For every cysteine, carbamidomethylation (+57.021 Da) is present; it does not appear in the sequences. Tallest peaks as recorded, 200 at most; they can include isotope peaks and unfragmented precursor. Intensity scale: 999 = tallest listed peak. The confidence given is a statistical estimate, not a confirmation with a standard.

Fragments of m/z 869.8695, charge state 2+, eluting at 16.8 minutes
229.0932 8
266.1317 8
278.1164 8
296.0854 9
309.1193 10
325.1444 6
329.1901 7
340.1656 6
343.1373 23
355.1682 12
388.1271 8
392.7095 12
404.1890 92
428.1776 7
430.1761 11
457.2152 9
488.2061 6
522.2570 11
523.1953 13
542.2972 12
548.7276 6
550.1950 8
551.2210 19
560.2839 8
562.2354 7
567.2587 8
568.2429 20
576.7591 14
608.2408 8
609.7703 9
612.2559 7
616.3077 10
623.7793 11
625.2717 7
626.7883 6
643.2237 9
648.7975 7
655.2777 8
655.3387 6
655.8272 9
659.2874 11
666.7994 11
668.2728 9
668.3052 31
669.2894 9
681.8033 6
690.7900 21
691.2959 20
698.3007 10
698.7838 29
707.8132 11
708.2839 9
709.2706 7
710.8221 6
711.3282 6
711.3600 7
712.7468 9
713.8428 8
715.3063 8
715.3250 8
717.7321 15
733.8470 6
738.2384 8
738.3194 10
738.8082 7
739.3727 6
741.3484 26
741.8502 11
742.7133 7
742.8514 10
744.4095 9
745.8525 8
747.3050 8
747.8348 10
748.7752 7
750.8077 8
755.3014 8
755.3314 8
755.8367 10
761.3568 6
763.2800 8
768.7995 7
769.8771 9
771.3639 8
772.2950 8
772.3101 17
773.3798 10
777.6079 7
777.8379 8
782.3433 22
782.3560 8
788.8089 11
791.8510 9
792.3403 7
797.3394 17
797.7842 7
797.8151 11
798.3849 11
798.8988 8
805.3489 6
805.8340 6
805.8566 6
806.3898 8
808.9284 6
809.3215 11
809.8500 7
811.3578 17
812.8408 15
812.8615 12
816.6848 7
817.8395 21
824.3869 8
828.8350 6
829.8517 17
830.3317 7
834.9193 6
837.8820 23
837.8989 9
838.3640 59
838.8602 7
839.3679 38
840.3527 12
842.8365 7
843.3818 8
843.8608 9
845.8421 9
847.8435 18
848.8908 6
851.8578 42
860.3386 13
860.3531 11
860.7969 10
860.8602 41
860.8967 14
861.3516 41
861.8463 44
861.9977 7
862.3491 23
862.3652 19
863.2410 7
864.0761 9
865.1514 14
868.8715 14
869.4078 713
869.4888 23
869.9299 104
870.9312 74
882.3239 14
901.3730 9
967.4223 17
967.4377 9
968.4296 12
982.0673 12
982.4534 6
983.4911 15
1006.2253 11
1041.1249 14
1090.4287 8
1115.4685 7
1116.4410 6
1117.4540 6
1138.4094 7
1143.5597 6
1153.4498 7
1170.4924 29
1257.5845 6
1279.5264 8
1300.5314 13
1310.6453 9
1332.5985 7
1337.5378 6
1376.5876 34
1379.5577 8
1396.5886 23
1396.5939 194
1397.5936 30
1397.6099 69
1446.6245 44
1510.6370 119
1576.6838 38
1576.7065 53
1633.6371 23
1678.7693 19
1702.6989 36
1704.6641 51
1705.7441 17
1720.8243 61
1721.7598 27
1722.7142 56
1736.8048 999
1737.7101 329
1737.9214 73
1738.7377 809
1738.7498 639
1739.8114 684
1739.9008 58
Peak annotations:
| m/z | ion |
|---|---|
| 1510.6370 | y14 |
| 404.1890 | y4 |
| 860.8602 | precursor-H2O^2 |
| 668.3052 | y6 |
| 1397.5936 | y13 13C |
| 343.1373 | b3 |
| 1396.5886 | y13 |
| 782.3433 | y7 |
| 568.2429 | b5 |
| 551.2210 | b5-NH3 |
| 772.3101 | b7 |
| 967.4223 | y9 |
| 812.8408 | y15^2 |
| 968.4296 | y9 13C |
| 229.0932 | b2 |
| 567.2587 | y5 |
| 608.2408 | b6-NH3 |
| 747.3050 | y14-NH3^2 |
| 1379.5577 | y13-NH3 |
| 625.2717 | b6 |
| 1332.5985 | y13-CH4SO |
| 548.7276 | y10-H2O^2 |
Proposed peptide: NNNPQGM(+15.99)QGNTYN(+0.98)GGR
Conf.: fairly high, 85%
Next best: none in contention
Formula: C67H103N25O28S
Error: +6.9 ppm
Bonds covered: 10 of 15
Species: Chryseobacterium nematophagum
Precursor neutral mass: 1737.724 Da

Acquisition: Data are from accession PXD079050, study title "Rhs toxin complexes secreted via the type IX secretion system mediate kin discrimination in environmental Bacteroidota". The biological material was derived from Chryseobacterium nematophagum. The sample: material: culture supernatant (secreted proteins); time: overnight culture; extract: TCA precipitation. For digestion, trypsin was used. Mass spectrometer: timsTOF HT.